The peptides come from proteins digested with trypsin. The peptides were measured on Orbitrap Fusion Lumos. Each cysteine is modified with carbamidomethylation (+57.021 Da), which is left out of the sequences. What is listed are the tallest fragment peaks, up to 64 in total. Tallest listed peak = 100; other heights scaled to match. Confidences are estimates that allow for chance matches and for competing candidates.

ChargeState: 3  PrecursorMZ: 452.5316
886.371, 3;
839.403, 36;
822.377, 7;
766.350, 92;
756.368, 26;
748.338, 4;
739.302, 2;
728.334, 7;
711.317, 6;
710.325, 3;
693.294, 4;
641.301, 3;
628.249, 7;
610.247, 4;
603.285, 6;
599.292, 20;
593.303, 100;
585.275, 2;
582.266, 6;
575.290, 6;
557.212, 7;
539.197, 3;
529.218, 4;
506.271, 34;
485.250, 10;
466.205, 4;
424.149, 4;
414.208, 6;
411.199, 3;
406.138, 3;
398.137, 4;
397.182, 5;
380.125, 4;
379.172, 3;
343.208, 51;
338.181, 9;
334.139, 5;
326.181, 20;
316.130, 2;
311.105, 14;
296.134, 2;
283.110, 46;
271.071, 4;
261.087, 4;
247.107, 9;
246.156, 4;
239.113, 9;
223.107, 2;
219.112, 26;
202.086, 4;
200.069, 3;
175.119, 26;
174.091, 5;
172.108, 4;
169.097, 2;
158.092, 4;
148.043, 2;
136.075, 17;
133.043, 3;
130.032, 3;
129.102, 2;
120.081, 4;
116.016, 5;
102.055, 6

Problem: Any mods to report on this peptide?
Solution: Modifications to report: none.

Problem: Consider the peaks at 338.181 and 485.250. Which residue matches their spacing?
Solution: That is a gap of 147.069, so it matches phenylalanine (F) (residue mass 147.068).

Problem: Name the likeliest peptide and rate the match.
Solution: THGTCAENFYR
Reliability: near certain, 99%

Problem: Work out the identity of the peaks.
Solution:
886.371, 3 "unassigned";
839.403, 36 "unassigned";
822.377, 7 "unassigned";
766.350, 92 "unassigned";
756.368, 26 "unassigned";
748.338, 4 "unassigned";
739.302, 2 "unassigned";
728.334, 7 "y5";
711.317, 6 "unassigned";
710.325, 3 "y5-H2O";
693.294, 4 "unassigned";
641.301, 3 "unassigned";
628.249, 7 "b6";
610.247, 4 "unassigned";
603.285, 6 "unassigned";
599.292, 20 "y4";
593.303, 100 "unassigned";
585.275, 2 "unassigned";
582.266, 6 "y4-NH3";
575.290, 6 "unassigned";
557.212, 7 "b5";
539.197, 3 "b5-H2O";
529.218, 4 "a5";
506.271, 34 "unassigned";
485.250, 10 "y3";
466.205, 4 "unassigned";
424.149, 4 "unassigned";
414.208, 6 "unassigned";
411.199, 3 "unassigned";
406.138, 3 "unassigned";
398.137, 4 "unassigned";
397.182, 5 "b4";
380.125, 4 "unassigned";
379.172, 3 "b4-H2O";
343.208, 51 "unassigned";
338.181, 9 "y2";
334.139, 5 "unassigned";
326.181, 20 "unassigned";
316.130, 2 "unassigned";
311.105, 14 "unassigned";
296.134, 2 "b3";
283.110, 46 "unassigned";
271.071, 4 "unassigned";
261.087, 4 "unassigned";
247.107, 9 "unassigned";
246.156, 4 "unassigned";
239.113, 9 "b2";
223.107, 2 "unassigned";
219.112, 26 "unassigned";
202.086, 4 "unassigned";
200.069, 3 "unassigned";
175.119, 26 "y1";
174.091, 5 "unassigned";
172.108, 4 "unassigned";
169.097, 2 "unassigned";
158.092, 4 "y1-NH3";
148.043, 2 "unassigned";
136.075, 17 "imm Y";
133.043, 3 "imm C(cam)";
130.032, 3 "unassigned";
129.102, 2 "unassigned";
120.081, 4 "imm F";
116.016, 5 "unassigned";
102.055, 6 "imm E"

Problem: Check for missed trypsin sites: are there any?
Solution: Zero missed sites.